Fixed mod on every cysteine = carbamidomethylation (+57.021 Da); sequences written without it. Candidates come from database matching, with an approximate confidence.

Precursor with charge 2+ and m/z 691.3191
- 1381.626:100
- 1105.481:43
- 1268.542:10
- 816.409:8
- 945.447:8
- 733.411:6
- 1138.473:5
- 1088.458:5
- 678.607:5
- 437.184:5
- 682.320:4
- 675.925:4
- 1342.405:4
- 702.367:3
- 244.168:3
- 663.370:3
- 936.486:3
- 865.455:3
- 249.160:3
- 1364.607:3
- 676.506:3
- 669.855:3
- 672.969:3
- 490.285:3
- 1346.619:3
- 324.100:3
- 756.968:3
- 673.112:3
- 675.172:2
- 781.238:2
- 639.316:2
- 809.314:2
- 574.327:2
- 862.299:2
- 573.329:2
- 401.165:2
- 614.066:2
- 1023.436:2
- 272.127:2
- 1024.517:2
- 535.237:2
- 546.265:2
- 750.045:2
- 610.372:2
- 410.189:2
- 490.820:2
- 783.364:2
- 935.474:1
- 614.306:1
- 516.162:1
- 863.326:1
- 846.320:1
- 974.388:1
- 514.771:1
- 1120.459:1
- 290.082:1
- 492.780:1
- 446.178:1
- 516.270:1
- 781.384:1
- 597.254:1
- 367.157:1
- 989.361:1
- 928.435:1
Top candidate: LYCENEK(hib)DPK - fairly high
Mods: hydroxyisobutyrylation on K7
Molecular formula: C59H92N14O22S
Intensity explained: 67%
Bonds covered: 8 of 9
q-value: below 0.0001
Neutral mass: 1380.624 Da
Peak labels:
| m/z | ion |
|---|---|
| 244.168 | y2 |
| 249.160 | a2 |
| 437.184 | b3 |
| 573.329 | y4 |
| 682.320 | precursor-H2O 2+ |
| 702.367 | y5 |
| 809.314 | b6 |
| 816.409 | y6 |
| 928.435 | y7-NH3 |
| 945.447 | y7 |
| 1023.436 | b7 |
| 1088.458 | y8-NH3 |
| 1105.481 | y8 |
| 1120.459 | b8-H2O |
| 1138.473 | b8 |
| 1268.542 | y9 |
| 1381.626 | precursor |

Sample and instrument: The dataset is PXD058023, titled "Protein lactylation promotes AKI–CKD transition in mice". Sample species: Mus musculus. The sample: material: kidney. enzyme=trypsin. The instrument used was timsTOF Pro. Fragments with a clear isotope pattern were recalculated as singly charged ions.